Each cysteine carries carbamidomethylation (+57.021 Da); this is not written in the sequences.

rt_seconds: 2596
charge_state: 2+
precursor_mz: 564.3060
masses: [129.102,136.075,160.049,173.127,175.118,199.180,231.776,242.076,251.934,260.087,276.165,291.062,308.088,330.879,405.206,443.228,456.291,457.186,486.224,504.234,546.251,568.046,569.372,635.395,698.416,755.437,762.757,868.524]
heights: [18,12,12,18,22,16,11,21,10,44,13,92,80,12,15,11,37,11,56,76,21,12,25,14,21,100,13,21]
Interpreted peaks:
- y7, 755.44
- b3, 260.09
- y4, 456.29
- y5, 569.37
- y1, 175.12
- y8, 868.52
- b3-H2O, 242.08
- y6, 698.42
First choice: DGSLGELPAIR
Estimated probability: 0.99
PTMs: none; Monoisotopic mass: 1126.5982 Da; Precursor mass error: -0.7 ppm; Cleavages seen: 6 of 10; Protein: NUDIX hydrolase (MSMEI_2862, I7G7W3); Protein positions: 341-351; Neutral mass: 1126.597 Da

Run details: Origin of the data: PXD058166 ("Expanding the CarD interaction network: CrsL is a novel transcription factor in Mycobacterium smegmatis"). In terms of species, the sample is from Mycolicibacterium smegmatis. Recorded for this sample: material: cells; genotype: CarD-FLAG; treatment: anhydrotetracycline induction; dose: 1 ng/mL anhydrotetracycline; time: stationary phase (24 h); medium: Middlebrook 7H9 with 0.2% glycerol and 0.05% Tween 80; extract: anti-FLAG immunoprecipitation eluate. Enzymatic digestion was performed using trypsin. The mass spectrometer used was Orbitrap Fusion Lumos, with HCD as the fragmentation method.